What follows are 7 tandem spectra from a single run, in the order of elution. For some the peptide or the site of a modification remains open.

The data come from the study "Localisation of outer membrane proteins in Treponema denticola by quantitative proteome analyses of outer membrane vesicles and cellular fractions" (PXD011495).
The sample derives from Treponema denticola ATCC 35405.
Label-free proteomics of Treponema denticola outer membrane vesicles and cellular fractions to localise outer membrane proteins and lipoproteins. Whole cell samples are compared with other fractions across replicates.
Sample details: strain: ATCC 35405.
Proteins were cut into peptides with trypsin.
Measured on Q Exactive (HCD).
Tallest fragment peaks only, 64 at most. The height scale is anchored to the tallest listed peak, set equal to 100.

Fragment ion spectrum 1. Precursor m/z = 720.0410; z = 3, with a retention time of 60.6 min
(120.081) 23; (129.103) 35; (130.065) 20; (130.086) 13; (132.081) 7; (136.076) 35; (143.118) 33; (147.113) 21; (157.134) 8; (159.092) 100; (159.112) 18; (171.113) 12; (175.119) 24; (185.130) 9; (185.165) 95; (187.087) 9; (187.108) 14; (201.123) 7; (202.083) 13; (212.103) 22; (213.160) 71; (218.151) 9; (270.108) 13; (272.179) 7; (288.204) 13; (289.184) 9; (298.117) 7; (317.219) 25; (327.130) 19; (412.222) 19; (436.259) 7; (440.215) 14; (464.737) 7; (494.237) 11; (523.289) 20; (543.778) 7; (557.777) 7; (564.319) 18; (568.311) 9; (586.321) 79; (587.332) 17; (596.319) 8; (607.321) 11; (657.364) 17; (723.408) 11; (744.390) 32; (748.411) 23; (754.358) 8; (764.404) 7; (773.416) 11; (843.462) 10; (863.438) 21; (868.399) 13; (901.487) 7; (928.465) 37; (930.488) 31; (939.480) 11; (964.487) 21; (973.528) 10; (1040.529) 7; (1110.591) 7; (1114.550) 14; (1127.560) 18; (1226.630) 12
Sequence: GINSSALASNMHSIGTTPEIR as its M+2 isotope (50%); else something unlisted (50%)
Fragment assignments: a(2) at 143.118; b(2) at 171.113; y(1) at 175.119; y(2) at 288.204; y(7) at 773.416; y(9) at 973.528; y(10) at 1110.591

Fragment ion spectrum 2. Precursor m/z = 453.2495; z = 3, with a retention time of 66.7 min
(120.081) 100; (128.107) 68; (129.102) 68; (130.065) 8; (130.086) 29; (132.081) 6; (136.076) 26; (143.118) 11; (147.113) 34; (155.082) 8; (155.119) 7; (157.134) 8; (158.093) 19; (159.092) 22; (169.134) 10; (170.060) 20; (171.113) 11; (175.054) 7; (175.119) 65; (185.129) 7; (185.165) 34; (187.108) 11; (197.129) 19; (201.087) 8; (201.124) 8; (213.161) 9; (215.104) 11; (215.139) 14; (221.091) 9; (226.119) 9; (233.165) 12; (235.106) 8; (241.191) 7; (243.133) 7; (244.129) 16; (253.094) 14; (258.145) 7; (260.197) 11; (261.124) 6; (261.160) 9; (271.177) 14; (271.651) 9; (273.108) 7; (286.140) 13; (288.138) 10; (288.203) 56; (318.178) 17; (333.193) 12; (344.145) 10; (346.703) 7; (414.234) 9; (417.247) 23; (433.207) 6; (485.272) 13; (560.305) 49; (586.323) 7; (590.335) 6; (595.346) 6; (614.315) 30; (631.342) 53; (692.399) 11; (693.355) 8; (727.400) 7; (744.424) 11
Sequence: KDGLAELAE[Methyl]EIR (85%); else something unlisted (15%)
Error: +1.3 ppm
Explained intensity: 36%
Cleavages seen: 9 of 11
Protein: Glycine--tRNA ligase (glyQS, Q73RR5)
Residues whose order the peaks leave open: K1-D2, G3-L4
Fragment assignments: y(1)-17 at 158.093; y(1) at 175.119; b(2)-18 at 226.119; b(2) at 244.129; y(2)-17 at 271.177; y(4)-18(2+) at 271.651; int(DGL) at 286.140; y(2) at 288.203; int(AE[Methyl]E) at 344.145; b(4) at 414.234; y(3) at 417.247; b(5) at 485.272; y(4) at 560.305; a(6) at 586.323; b(6) at 614.315; y(5) at 631.342; b(7) at 727.400; y(6) at 744.424

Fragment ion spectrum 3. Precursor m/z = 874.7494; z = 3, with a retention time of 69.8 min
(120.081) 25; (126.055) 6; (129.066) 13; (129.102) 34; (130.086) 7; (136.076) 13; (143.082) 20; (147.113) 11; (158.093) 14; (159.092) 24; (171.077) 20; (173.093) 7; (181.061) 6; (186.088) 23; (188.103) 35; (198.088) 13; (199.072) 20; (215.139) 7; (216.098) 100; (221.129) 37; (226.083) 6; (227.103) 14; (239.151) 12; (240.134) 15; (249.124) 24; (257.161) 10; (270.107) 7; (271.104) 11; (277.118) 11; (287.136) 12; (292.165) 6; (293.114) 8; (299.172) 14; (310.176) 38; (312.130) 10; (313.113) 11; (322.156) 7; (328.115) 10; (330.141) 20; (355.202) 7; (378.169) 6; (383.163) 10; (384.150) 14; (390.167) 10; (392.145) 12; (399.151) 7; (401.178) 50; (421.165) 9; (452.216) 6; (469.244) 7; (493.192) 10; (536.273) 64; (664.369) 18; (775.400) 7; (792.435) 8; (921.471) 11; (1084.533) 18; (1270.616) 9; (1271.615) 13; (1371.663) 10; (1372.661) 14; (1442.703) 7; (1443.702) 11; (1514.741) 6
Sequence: NTNAITFEDTAATWYEQKPEYK as its M+2 isotope (99%)
Explained intensity: 86%
Cleavages seen: 13 of 21
Protein: Lipoprotein (TDE_2104, Q73KW3)
Residues whose order the peaks leave open: N1-T2, I5-A11, P19-E20
Fragment assignments: Imm-F at 120.081; y(1)-18 at 129.102; y(1)-17 at 130.086; Imm-Y at 136.076; int(AA) at 143.082; y(1) at 147.113; int(NA-28) at 158.093; Imm-W at 159.092; int(TA) at 173.093; int(NA) at 186.088; a(2) at 188.103; b(2)-18 at 198.088; b(2)-17 at 199.072; int(IT) at 215.139; b(2) at 216.098; int(TF-28) at 221.129; int(PE) at 227.103; int(TF) at 249.124; int(QK) at 257.161; int(FE) at 277.118; int(TNA) at 287.136; y(2)-18 at 292.165; int(YE) at 293.114; int(NAI) at 299.172; y(2) at 310.176; b(3)-18 at 312.130; b(3)-17 at 313.113; b(3) at 330.141; int(KPE) at 355.202; int(TFE) at 378.169; b(4)-18 at 383.163; b(4)-17 at 384.150; int(PEY) at 390.167; int(FED) at 392.145; b(4) at 401.178; int(TFED) at 493.192; y(4) at 536.273; y(5) at 664.369; y(6)-17 at 775.400; y(6) at 792.435; y(7) at 921.471; y(8) at 1084.533; y(9) at 1270.616; y(9) M+1 at 1271.615; y(10) at 1371.663; y(10) M+1 at 1372.661; y(11) at 1442.703; y(11) M+1 at 1443.702

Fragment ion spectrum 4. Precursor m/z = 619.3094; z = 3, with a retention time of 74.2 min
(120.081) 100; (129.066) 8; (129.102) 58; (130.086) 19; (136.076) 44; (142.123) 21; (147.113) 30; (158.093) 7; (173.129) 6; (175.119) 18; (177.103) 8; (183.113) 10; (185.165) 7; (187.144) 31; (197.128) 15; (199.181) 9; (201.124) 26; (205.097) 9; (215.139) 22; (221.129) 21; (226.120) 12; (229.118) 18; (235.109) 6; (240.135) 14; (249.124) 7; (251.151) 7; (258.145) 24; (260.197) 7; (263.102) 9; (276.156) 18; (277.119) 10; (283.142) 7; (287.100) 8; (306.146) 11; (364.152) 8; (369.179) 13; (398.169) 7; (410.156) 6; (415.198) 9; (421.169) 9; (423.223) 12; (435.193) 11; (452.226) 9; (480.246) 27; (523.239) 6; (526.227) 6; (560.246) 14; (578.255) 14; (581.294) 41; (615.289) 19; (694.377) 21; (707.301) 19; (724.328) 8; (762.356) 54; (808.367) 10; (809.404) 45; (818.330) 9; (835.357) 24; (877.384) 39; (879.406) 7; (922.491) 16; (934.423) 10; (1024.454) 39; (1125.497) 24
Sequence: N[Deamidated]GNKYEQVLDITGFEK (90%); else NGN[Deamidated]KYEQVLDITGFEK (10%)
Error: +3.5 ppm
Explained intensity: 63%
Cleavages seen: 13 of 15
Protein: Uncharacterized protein (TDE_2779, Q73IZ8)
Residues whose order the peaks leave open: N1-N3
Fragment assignments (first sequence): Imm-F at 120.081; y(1)-18 at 129.102; y(1)-17 at 130.086; Imm-Y at 136.076; y(1) at 147.113; int(GF-28) at 177.103; int(IT-28) at 187.144; int(IT-18) at 197.128; int(LD-28) at 201.124; int(GF) at 205.097; int(IT) at 215.139; int(LD) at 229.118; int(FE-28) at 249.124; y(2)-18 at 258.145; y(2) at 276.156; int(FE) at 277.119; b(3) at 287.100; int(TGF) at 306.146; b(4)-17 at 398.169; b(4) at 415.198; int(YEQ) at 421.169; y(3) at 423.223; y(4) at 480.246; b(5)-18 at 560.246; b(5) at 578.255; y(5) at 581.294; y(6) at 694.377; b(6) at 707.301; y(7) at 809.404; b(7)-17 at 818.330; b(7) at 835.357; y(8) at 922.491; b(8) at 934.423

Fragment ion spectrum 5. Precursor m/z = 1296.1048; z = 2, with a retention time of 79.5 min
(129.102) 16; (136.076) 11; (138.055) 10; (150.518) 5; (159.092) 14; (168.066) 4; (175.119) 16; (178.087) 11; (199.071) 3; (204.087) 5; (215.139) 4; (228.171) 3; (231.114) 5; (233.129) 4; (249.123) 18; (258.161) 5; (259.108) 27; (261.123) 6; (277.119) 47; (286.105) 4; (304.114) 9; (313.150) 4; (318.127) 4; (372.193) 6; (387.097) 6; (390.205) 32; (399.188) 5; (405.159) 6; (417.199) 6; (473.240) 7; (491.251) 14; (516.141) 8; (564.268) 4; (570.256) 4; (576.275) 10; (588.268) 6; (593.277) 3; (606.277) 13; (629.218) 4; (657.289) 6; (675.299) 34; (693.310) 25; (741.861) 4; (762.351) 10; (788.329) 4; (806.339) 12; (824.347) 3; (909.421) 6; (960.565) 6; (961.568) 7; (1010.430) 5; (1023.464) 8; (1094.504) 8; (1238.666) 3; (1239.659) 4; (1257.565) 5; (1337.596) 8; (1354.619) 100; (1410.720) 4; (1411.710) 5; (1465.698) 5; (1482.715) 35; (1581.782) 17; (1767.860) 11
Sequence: [Acetyl]-YALTDSMWVKPYANFWGETNR (90%)
Error: -0.0 ppm
Explained intensity: 82%
Cleavages seen: 16 of 20
Protein: Major outer sheath protein (TDE_0405, F7IWF6)
Residues whose order the peaks leave open: Y1-A2, G17-N20
Fragment assignments: Imm-Y at 136.076; Imm-W at 159.092; y(1) at 175.119; a(1) at 178.087; int(LT) at 215.139; int(VK) at 228.171; int(PY-28) at 233.129; a(2) at 249.123; b(2)-18 at 259.108; int(PY) at 261.123; b(2) at 277.119; int(TDS-18) at 286.105; int(TDS) at 304.114; int(MW) at 318.127; b(3)-18 at 372.193; b(3) at 390.205; int(SMW) at 405.159; int(MWV) at 417.199; b(4)-18 at 473.240; b(4) at 491.251; y(5) at 576.275; b(5)-18 at 588.268; int(PYANF) at 593.277; b(5) at 606.277; b(6)-18 at 675.299; b(6) at 693.310; y(12)(2+) at 741.861; y(6) at 762.351; b(7)-18 at 806.339; b(7) at 824.347; y(7) at 909.421; b(8) at 1010.430; y(8) at 1023.464; y(9) at 1094.504; y(10) at 1257.565; y(11)-17 at 1337.596; y(11) at 1354.619; y(12)-17 at 1465.698; y(12) at 1482.715; y(13) at 1581.782; y(14) at 1767.860

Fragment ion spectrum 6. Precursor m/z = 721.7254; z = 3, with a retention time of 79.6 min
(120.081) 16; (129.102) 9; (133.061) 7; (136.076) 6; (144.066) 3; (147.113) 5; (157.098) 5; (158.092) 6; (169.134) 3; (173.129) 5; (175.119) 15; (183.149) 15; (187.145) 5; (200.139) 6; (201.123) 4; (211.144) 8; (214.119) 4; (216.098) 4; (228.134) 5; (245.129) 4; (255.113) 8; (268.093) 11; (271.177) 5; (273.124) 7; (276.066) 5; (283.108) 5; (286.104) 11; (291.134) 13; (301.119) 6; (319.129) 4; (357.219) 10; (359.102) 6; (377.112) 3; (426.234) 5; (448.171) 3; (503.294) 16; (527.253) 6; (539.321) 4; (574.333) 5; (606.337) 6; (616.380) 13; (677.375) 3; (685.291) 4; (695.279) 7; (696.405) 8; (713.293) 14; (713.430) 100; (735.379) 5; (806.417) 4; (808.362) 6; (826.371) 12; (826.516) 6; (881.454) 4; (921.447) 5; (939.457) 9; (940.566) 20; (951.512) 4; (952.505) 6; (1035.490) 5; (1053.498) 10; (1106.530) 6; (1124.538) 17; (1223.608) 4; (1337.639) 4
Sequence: [Acetyl]-EFEAGHLLNAVNIPLSQLR (75%); else something unlisted (25%)
Fragment assignments: Imm-F at 120.081; a(1) at 144.066; y(1)-17 at 158.092; int(LS-28) at 173.129; y(1) at 175.119; int(IP-28) at 183.149; int(LN-28) at 200.139; int(LS) at 201.123; int(IP) at 211.144; int(VN) at 214.119; int(SQ) at 216.098; int(LN) at 228.134; y(2)-17 at 271.177; a(2) at 291.134; b(2)-18 at 301.119; b(2) at 319.129; y(6)(2+) at 357.219; int(PLSQ) at 426.234; b(3) at 448.171; y(4) at 503.294; b(9)(2+) at 527.253; int(PLSQL) at 539.321; y(5) at 616.380; a(6) at 685.291; b(6)-18 at 695.279; y(6)-17 at 696.405; b(6) at 713.293; y(6) at 713.430; b(7)-18 at 808.362; b(7) at 826.371; y(7) at 826.516; b(8)-18 at 921.447; b(8) at 939.457; y(8) at 940.566; b(9)-18 at 1035.490; b(9) at 1053.498; b(10)-18 at 1106.530; b(10) at 1124.538; b(11) at 1223.608; b(12) at 1337.639

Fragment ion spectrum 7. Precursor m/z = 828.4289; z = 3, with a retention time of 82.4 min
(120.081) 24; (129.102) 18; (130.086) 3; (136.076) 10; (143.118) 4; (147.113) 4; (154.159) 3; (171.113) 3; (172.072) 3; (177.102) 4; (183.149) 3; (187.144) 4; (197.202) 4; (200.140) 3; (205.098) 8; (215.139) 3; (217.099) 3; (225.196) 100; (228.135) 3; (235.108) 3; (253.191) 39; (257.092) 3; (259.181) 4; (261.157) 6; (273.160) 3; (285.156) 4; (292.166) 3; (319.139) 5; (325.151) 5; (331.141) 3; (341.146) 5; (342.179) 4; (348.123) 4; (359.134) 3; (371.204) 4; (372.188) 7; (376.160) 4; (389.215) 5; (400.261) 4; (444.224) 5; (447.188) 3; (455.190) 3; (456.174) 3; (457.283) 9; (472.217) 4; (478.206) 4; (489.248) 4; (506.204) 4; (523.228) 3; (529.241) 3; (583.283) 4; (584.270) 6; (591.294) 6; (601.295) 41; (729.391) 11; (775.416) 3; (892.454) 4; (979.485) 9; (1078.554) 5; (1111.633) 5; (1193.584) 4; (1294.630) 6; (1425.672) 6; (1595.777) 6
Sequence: [Delta:H(2)C(2)]-LLFGFGNIGIMTDVSYKPDQNK (90%)
Error: +3.3 ppm
Explained intensity: 82%
Cleavages seen: 16 of 21
Protein: Outer membrane protein beta-barrel domain-containing protein (TDE_2508, Q73JV3)
Residues whose order the peaks leave open: L1-L2, F5-N7, G9-I10, P18-D19
Fragment assignments: Imm-F at 120.081; y(1)-18 at 129.102; y(1)-17 at 130.086; Imm-Y at 136.076; int(IG-28) at 143.118; y(1) at 147.113; int(IG) at 171.113; int(GN) at 172.072; int(FG-28) at 177.102; int(NI-28) at 200.140; int(FG) at 205.098; a(2) at 225.196; int(NI) at 228.135; b(2) at 253.191; y(2) at 261.157; int(GNI) at 285.156; int(YK) at 292.166; int(FGN) at 319.139; int(PDQ) at 341.146; int(GNIG) at 342.179; int(MTD) at 348.123; y(3)-18 at 371.204; y(3)-17 at 372.188; int(GFGN) at 376.160; y(3) at 389.215; b(3) at 400.261; int(PDQN) at 455.190; b(4) at 457.283; y(5)-18 at 583.283; y(5)-17 at 584.270; y(5) at 601.295; y(6) at 729.391; b(7) at 775.416; y(7) at 892.454; y(8) at 979.485; y(9) at 1078.554; y(10) at 1193.584; y(11) at 1294.630; y(12) at 1425.672; y(14) at 1595.777